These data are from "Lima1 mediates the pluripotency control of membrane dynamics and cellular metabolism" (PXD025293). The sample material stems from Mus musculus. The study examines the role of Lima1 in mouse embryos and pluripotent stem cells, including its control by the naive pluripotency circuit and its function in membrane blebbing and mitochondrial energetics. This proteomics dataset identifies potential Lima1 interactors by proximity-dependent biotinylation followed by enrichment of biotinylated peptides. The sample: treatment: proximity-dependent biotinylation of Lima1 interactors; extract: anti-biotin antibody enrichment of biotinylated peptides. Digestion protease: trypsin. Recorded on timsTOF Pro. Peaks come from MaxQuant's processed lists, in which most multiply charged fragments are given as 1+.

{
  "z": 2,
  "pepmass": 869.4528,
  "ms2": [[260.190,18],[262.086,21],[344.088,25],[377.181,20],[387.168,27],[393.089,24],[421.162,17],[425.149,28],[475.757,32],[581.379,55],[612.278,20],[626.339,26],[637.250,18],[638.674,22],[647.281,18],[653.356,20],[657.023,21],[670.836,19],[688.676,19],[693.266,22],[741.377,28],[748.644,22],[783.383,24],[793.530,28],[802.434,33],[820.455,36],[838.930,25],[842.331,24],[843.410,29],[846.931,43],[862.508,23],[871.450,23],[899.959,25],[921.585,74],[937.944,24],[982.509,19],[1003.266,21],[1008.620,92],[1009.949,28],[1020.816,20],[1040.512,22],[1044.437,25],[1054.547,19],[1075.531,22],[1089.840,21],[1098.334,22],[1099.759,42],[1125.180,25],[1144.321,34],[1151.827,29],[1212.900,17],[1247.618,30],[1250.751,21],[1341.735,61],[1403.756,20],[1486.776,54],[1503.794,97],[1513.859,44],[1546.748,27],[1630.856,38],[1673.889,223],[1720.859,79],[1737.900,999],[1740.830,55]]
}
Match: AYYNM[+15.9949]ASGAVIHLALK
Assignment confidence: 0.85
Other candidates: none found
Modified residues: oxidation on M5
Molecular formula: C79H124N20O22S
Calculated monoisotopic mass: 1736.8920 Da
Precursor mass error: -0.5 ppm
Intensity explained: 45%
Backbone bonds with an ion: 6 of 15
Source protein: Splicing factor 3A subunit 1 (Sf3a1, Q8K4Z5)
Position in protein: 769-784
Precursor neutral mass: 1736.891 Da
Termini: one end was not made by the enzyme
Residues the ladder does not order: A1-Y2, Y3-A6, G8-A9, H12-K16
Assignments: {"y5": 581.379, "y7": 793.530, "y9": 921.585, "y10": 1008.620, "y14": 1503.794, "b10": 1044.437, "y14-NH3": 1486.776, "p": 1737.900}